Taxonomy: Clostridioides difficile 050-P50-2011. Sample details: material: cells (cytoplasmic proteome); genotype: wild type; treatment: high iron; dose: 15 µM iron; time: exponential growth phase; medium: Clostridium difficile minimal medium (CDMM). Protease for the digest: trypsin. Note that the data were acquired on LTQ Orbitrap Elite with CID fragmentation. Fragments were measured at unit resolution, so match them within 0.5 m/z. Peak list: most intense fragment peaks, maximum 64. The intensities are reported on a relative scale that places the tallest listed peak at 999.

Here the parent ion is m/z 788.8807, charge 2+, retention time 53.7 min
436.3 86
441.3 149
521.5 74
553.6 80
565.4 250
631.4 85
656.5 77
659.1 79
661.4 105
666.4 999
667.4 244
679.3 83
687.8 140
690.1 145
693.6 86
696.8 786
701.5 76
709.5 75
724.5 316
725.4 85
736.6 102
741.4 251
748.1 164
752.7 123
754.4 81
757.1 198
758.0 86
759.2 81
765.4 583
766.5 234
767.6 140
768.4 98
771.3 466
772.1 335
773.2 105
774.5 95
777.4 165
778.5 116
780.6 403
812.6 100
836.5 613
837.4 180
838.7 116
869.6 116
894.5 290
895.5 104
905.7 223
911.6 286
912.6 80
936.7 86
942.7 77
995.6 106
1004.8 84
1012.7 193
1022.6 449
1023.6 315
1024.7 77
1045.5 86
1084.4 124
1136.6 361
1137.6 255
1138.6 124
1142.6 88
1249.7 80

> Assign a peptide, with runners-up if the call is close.
1. AANALNWAVTEM[+15.9949]NR (secure)

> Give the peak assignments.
{"436.3": "y3", "565.4": "y4", "666.4": "y5", "765.4": "y6", "836.5": "y7", "1022.6": "y8", "1136.6": "y9", "1249.7": "y10", "441.3": "b5", "741.4": "b7", "812.6": "b8", "911.6": "b9", "1012.7": "b10", "894.5": "b9-NH3", "995.6": "b10-NH3", "667.4": "y5+i", "766.5": "y6+i", "837.4": "y7+i", "895.5": "b9-NH3+i", "912.6": "b9+i", "1023.6": "y8+i", "1137.6": "y9+i"}

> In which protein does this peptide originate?
DNA translocase FtsK (KRQ00_000517, A0A9P3U0Q1), residues 547 to 560 (not unique: other genes encoding it, 2).

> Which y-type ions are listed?
y3, y4, y5, y6, y7, y8, y9 and y10.

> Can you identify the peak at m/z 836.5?
The peak at m/z 836.5 is y7: the last 7 residues (AVTEMNR), charge 1+.